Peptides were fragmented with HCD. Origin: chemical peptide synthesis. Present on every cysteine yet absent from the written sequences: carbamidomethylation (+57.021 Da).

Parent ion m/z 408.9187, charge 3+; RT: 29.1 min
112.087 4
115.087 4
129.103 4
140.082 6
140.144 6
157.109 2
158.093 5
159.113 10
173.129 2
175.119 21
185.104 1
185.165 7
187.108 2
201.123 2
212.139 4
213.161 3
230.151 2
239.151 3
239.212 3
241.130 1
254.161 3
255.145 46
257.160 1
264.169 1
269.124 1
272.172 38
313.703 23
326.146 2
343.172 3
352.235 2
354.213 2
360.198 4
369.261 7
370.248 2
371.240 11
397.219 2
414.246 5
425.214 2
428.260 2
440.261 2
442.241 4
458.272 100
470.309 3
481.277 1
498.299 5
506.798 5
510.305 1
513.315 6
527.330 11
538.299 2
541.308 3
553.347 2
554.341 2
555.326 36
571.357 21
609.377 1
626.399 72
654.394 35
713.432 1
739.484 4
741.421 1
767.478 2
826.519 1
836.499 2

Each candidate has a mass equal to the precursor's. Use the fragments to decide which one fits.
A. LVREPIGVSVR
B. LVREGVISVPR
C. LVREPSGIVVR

(B)

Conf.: 0.99
Identified fragments:
* 112.087 = immonium R-NH3
* 157.109 = y1-H2O
* 158.093 = y1-NH3
* 159.113 = SV-CO internal
* 173.129 = IS-CO internal
* 175.119 = y1
* 185.165 = a2
* 187.108 = SV internal
* 201.123 = IS internal
* 213.161 = b2
* 254.161 = y2-H2O
* 255.145 = y2-NH3
* 272.172 = y2
* 343.172 = REG internal
* 352.235 = b3-NH3
* 354.213 = y3-NH3
* 369.261 = b3
* 371.240 = y3
* 440.261 = y4-H2O
* 442.241 = VREG internal
* 458.272 = y4
* 470.309 = a4
* 481.277 = b4-NH3
* 498.299 = b4
* 506.798 = y9 2+
* 527.330 = a5
* 538.299 = b5-NH3
* 553.347 = y5-H2O
* 555.326 = b5
* 571.357 = y5
* 626.399 = a6
* 654.394 = b6
* 739.484 = a7
* 767.478 = b7
* 836.499 = b8-H2O